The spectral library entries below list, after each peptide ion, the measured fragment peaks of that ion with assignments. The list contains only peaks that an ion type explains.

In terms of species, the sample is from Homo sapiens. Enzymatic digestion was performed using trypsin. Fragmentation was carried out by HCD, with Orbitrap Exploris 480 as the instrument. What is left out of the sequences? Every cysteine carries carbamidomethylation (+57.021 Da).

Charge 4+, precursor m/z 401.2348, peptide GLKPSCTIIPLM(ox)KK
171.113 186 b2
249.160 50 y6 3+
275.208 39 y2
284.695 55 y5-CH4SO 2+
299.209 29 b3
313.161 23 b6-H2O 2+
313.188 30 internal KPS
316.694 412 y5 2+
320.538 23 y8 3+
328.224 23 internal TII
358.180 64 internal PLM(ox)
358.245 31 y3-CH4SO
373.236 186 y6 2+
386.978 36 y13 4+
387.228 48 y13 4+ iso1
396.260 29 b4
396.731 36 precursor-H2O 4+
396.982 37 precursor-H2O 4+ iso1
422.244 110 y3
429.779 65 y7 2+
446.172 25 internal PSCT
465.283 36 b5-H2O
473.219 47 internal KPSC
477.941 361 y12 3+
480.302 170 y8 2+
483.293 80 b5
486.274 49 internal PLM(ox)K
535.328 73 y4
559.256 31 internal PSCTI
560.317 32 y9 2+
568.382 274 y5-CH4SO
632.380 999 y5
643.322 57 b6
652.359 31 y11 2+
681.466 49 y6-CH4SO
726.362 28 b7-H2O
744.371 67 b7
745.465 165 y6
857.455 24 b8
P(correct): 0.99

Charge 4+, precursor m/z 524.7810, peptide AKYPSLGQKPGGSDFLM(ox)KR
175.119 499 y1
183.113 83 b2-NH3
200.140 557 b2
345.193 130 b3-H2O
355.705 177 y5 2+
363.204 313 b3
375.195 53 y10 3+
450.251 81 y3
507.022 70 y18 4+
507.272 75 y18 4+ iso1
508.782 55 precursor-CH4SO 4+
509.032 131 precursor-CH4SO 4+ iso1
509.283 75 precursor-CH4SO 4+ iso2
520.280 54 precursor-H2O 4+
520.527 68 precursor-NH3 4+
530.283 149 y10-CH4SO 2+
562.282 390 y10 2+
578.639 999 y16 3+
611.354 72 internal PSLGQK
626.332 105 y11 2+
632.994 814 y17 3+
693.855 76 b14 2+
694.358 78 b14 2+ iso1
718.871 163 y13 2+
775.414 119 y14 2+
775.914 140 y14 2+ iso1
786.930 85 y15-CH4SO 2+
787.432 94 y15-CH4SO 2+ iso1
818.929 287 y15 2+
867.452 67 y16 2+
1059.560 155 y10-CH4SO
1123.558 225 y10
P(correct): 0.99